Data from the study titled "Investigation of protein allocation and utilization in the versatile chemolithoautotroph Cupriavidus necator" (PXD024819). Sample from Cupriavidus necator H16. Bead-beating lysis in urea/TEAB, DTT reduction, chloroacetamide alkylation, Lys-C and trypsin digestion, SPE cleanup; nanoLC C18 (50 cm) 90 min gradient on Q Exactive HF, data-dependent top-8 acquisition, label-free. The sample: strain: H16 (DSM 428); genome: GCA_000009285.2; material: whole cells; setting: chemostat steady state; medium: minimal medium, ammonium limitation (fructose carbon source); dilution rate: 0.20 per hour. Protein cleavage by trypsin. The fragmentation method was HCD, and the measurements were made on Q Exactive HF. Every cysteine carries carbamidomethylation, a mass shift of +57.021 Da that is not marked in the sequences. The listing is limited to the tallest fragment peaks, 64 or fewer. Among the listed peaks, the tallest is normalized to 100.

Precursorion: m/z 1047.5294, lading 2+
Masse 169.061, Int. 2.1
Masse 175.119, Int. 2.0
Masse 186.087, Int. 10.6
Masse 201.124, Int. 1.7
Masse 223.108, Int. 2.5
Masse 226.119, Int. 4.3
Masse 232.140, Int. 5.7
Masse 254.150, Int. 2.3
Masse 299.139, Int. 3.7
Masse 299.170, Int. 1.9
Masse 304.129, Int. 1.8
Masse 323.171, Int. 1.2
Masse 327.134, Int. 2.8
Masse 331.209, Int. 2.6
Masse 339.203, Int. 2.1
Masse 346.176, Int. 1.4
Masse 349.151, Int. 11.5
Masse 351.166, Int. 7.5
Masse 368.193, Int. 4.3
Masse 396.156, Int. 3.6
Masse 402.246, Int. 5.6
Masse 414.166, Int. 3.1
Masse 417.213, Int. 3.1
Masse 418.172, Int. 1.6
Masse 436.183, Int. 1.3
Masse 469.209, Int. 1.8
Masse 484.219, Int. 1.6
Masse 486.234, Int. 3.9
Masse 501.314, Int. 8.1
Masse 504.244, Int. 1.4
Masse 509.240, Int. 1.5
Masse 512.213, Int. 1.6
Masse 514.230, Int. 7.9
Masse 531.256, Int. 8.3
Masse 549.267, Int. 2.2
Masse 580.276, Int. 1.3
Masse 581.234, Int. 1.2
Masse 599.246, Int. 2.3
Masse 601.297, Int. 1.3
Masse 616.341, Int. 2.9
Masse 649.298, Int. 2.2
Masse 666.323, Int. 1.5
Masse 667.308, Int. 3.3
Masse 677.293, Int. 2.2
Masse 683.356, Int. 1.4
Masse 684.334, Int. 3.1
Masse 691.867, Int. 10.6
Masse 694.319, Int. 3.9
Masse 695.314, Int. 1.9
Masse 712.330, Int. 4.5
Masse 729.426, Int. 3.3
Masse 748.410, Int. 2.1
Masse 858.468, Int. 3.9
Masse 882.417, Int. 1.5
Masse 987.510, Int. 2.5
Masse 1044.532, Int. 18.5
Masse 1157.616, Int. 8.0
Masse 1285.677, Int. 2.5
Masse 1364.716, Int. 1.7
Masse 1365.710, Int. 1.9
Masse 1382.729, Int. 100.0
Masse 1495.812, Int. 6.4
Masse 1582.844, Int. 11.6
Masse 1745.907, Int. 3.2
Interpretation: GQYYSLPQLGEELDVAVGR [99%]
Mods: none | Chemical formula: C93H144N24O31 | Monoisotopic mass: 2093.0429 Da | Matched intensity: 80% | Protein's organism: Cupriavidus necator | Measured neutral mass: 2093.044 Da
Annotation: 169.061 = b2-NH3, 175.119 = y1, 186.087 = b2, 201.124 = int SL, 226.119 = int PQ, 232.140 = y2, 299.139 = int YY-CO, 299.170 = int QLG, 327.134 = int YY, 331.209 = y3, 339.203 = int LPQ, 349.151 = b3, 396.156 = int YYS-H2O, 402.246 = y4, 414.166 = int YYS, 484.219 = a4, 501.314 = y5, 512.213 = b4, 581.234 = b5-H2O, 599.246 = b5, 616.341 = y6, 683.356 = y13-NH3²⁺, 684.334 = a6, 691.867 = y13²⁺, 694.319 = b6-H2O, 712.330 = b6, 729.426 = y7, 748.410 = y14²⁺, 858.468 = y8, 987.510 = y9, 1044.532 = y10, 1157.616 = y11, 1285.677 = y12, 1364.716 = y13-H2O, 1365.710 = y13-NH3, 1382.729 = y13, 1495.812 = y14, 1582.844 = y15, 1745.907 = y16